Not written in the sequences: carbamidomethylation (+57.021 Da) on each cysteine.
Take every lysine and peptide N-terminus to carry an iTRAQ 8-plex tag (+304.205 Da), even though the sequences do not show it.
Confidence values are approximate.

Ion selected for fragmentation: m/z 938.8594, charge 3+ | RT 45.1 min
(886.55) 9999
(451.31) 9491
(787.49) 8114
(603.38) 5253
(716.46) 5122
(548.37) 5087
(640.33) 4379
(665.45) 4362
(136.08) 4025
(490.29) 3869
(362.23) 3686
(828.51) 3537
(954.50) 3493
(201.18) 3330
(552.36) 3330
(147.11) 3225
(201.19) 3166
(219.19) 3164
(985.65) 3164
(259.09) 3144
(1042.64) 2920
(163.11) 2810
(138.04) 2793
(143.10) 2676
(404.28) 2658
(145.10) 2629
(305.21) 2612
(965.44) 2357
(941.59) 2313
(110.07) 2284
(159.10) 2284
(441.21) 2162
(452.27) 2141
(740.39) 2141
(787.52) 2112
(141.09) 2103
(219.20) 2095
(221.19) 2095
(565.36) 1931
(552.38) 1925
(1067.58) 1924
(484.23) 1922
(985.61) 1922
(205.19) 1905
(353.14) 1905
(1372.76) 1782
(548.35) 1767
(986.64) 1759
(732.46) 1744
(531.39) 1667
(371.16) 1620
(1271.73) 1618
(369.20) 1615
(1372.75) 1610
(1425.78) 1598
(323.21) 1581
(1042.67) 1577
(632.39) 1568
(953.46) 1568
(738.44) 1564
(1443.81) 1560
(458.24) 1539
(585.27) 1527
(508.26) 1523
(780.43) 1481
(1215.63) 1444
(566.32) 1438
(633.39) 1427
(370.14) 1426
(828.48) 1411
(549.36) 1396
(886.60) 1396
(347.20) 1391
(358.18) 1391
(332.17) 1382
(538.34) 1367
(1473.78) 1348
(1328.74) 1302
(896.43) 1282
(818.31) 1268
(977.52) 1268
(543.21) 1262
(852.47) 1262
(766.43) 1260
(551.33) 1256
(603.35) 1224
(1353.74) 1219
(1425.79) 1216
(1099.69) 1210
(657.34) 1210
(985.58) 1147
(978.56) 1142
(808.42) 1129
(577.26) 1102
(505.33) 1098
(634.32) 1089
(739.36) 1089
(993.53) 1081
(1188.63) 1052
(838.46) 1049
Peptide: GQILAVVGGGDTATEEALYLTK [near certain]
PTMs: only the fixed ones
Calculated monoisotopic mass: 2813.5636 Da
Mass error: -2.6 ppm
Share of listed intensity explained: 36%
Bond coverage: 17 of 21
Precursor neutral mass: 2813.556 Da
Stretches of unproven order: G10-D11, T14-A17
Peak annotations: imm Y at 136.08 | cleaved tag at 305.21 | b1 at 362.23 | y1 at 451.31 | b2 at 490.29 | y2 at 552.36 | b3 at 603.38 | y3 at 665.45 | b4 at 716.46 | b5 at 787.49 | y4 at 828.51 | b6 at 886.55 | y5 at 941.59 | b7 at 985.65 | b8 at 1042.64 | b9 at 1099.69 | b11 at 1271.73 | y9-H2O at 1353.74 | b12 at 1372.76 | y10-NH3 at 1425.78 | b13-H2O at 1425.79 | b13 at 1443.81

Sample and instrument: Species: Arachis hypogaea. The sample: run type: fraction series; material: shell; extract: high-pH reversed-phase peptide fraction; itraq channels: mixed treatment conditions. Proteolytic enzyme: trypsin. Measured on TripleTOF 5600.